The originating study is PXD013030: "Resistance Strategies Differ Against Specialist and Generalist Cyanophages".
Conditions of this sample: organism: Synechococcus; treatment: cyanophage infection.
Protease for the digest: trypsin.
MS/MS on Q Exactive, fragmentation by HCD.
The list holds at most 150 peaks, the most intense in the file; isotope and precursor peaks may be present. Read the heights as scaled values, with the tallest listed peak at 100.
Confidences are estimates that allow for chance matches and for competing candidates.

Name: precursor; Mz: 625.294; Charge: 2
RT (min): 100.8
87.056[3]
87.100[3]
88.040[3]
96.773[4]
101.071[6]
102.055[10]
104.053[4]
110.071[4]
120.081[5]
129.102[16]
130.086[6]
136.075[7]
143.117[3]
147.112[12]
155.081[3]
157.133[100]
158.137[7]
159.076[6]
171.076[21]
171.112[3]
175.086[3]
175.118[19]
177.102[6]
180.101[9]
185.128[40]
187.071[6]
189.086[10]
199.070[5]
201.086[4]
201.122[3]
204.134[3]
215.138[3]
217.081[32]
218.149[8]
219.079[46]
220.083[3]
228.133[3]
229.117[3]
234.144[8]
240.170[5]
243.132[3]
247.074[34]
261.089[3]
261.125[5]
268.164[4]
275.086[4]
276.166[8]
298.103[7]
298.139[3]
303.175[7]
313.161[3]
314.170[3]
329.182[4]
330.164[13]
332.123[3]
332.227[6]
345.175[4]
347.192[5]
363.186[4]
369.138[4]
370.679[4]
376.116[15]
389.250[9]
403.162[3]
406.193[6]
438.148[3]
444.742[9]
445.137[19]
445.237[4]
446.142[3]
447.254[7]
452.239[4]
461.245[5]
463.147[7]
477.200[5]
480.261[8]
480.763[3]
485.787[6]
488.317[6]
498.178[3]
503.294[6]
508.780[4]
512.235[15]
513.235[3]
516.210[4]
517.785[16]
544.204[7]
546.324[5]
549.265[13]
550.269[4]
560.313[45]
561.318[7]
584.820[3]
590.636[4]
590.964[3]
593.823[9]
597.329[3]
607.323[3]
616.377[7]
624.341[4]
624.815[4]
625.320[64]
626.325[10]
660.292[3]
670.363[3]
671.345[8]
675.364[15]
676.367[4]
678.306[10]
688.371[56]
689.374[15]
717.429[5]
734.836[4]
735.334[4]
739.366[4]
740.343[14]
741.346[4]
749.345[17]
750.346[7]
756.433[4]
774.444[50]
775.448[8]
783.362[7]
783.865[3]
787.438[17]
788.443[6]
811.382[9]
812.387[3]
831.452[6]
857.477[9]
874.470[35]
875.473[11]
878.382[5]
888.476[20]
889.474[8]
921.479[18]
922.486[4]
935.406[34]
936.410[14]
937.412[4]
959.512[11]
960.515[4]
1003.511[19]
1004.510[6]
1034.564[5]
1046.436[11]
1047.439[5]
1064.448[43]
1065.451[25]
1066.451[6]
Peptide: DMESVQGSIQR
Match confidence: 99%
Modifications: none | Calculated monoisotopic mass: 1248.5769 Da | Intensity explained: 28% | Cleavages seen: 8 of 10 | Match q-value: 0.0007 | Measured neutral mass: 1248.573 Da | Peptide ends: one end was not made by the enzyme | Order taken from the database: D1-M2, S8-I9
Annotated peaks: 88.040: a1+; 101.071: Q immonium; 102.055: E immonium; 104.053: M immonium; 175.118: y1+; 219.079: a2+; 220.083: a2+ iso1; 247.074: b2+; 303.175: y2+; 329.182: int. SIQ; 376.116: b3+; 445.137: b4-H2O+; 446.142: b4-H2O+ iso1; 463.147: b4+; 503.294: y4+; 544.204: b5-H2O+; 560.313: y5+; 561.318: y5+ iso1; 670.363: y6-H2O+; 671.345: y6-NH3+; 688.371: y6+; 689.374: y6+ iso1; 787.438: y7+; 788.443: y7+ iso1; 874.470: y8+; 875.473: y8+ iso1; 1003.511: y9+; 1004.510: y9+ iso1